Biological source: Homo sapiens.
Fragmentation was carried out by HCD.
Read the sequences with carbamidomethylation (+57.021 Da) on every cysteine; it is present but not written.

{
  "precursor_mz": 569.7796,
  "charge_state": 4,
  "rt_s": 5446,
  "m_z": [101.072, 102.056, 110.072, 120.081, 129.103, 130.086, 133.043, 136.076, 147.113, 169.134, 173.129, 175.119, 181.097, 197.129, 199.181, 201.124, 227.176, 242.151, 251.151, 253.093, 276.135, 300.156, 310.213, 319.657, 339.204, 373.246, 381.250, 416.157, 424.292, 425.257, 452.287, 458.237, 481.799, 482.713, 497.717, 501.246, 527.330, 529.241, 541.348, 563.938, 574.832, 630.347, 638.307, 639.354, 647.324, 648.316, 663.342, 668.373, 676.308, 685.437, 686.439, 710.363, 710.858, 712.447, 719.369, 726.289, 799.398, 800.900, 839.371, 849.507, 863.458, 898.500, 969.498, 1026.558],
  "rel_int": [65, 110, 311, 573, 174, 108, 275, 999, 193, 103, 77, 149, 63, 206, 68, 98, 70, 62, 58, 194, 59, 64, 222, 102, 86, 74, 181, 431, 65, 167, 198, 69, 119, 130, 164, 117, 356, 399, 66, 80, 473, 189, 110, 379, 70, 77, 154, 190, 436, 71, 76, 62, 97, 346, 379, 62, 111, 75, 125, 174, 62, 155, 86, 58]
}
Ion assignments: Imm-Y 136.076 | Imm-F 120.081 | y11(2+) 574.832 | b5 676.308 | b3 416.157 | b4 529.241 | y13(2+) 719.369 | y12(2+) 639.354 | y5 527.330 | y7 712.447 | Imm-H 110.072 | Imm-C(cam) 133.043 | int. PV 197.129 | b2 253.093 | y12-H2O(2+) 630.347 | y8 849.507 | y8(2+) 425.257 | b6 839.371 | y9(2+) 481.799 | a4 501.246 | Imm-E 102.056 | int. PV-CO 169.134 | y13-NH3(2+) 710.858 | a5 648.316 | y14(2+) 800.900 | int. GEL 300.156 | y13-H2O(2+) 710.363 | int. LH 251.151
Top candidate: DHYIFYCEGELHGKPVRGV - high
Mass error: +2.1 ppm
Intensity explained: 66%
Source protein: Lipocalin-1 (LCN1, P31025)
Protein positions: 113-131
Observed mass: 2275.089 Da
Stretches of unproven order: D1-H2, G9-E10, G13-K14, P15-V19